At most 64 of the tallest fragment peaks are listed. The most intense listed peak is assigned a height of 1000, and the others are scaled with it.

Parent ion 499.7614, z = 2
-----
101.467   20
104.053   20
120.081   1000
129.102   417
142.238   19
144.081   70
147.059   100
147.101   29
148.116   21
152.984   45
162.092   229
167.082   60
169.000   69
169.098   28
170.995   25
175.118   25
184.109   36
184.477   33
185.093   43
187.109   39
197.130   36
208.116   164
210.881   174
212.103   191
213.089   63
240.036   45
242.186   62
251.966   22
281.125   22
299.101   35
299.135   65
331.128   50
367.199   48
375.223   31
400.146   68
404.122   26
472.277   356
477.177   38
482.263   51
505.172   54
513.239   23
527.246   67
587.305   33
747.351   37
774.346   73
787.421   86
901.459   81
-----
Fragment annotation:
mz,ion
129.102,y1-H2O
184.109,a2
212.103,b2
242.186,y2-H2O
281.125,b3-H2O
299.135,b3
375.223,y3
472.277,y4
527.246,b5
587.305,y5
787.421,y7
901.459,y8
Plausible peptides:
* PNSIDPDLK 99%
Modified residues: none; Formula: C43H71N11O16; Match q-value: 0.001; Protein's organism: Bacillus subtilis; Measured neutral mass: 997.508 Da; Termini: one end was not made by the enzyme; Stretches of unproven order: D7-K9

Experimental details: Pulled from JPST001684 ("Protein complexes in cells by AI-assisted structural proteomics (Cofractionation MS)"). The sample under study is from Bacillus subtilis subsp. subtilis str. 168. The sample: strain: 168. The enzyme used for digestion was trypsin. Mass spectrometer: Q Exactive.